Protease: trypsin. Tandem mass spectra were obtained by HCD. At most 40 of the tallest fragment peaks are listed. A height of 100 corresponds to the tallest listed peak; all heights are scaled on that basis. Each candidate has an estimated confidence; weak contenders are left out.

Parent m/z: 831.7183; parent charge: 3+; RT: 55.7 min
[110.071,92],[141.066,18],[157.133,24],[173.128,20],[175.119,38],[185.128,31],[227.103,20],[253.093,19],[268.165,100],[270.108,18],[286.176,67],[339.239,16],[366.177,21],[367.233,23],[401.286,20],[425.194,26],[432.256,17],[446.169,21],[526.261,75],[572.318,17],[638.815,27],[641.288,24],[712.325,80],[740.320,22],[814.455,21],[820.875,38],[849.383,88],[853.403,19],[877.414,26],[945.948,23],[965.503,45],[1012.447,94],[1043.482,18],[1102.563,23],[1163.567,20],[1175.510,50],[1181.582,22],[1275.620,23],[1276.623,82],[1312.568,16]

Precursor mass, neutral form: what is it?
2492.133 Da, where the mass equals 3 times (m/z − 1.00728).

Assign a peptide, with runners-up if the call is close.
GTESLDHLAGLSHYYHADTSYR, confident

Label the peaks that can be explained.
- 175.119: y1 +R
- 526.261: y4 +TSY
- 641.288: y5 +D
- 712.325: y6 +A
- 849.383: y7 +H
- 425.194: y7^2
- 1012.447: y8 +Y
- 1175.510: y9 +Y
- 1312.568: y10 +H
- 820.875: y14^2
- 877.414: y15^2 +L
- 945.948: y16^2 +H
- 740.320: b7
- 853.403: b8 +L
- 1181.582: b12
- 141.066: b2-H2O
- 270.108: b3-H2O
- 1163.567: b12-H2O
- 157.133: internal LA-CO
- 185.128: internal LA
- 253.093: internal DH
- 366.177: internal LDH
- 110.071: H immonium

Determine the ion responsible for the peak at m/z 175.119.
m/z 175.119 represents y1, namely the last residue (R), charge 1+.

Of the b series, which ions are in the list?
b7, b8 and b12.

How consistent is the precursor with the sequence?
The m/z calculates to 831.7192, so the error is -1.0 ppm.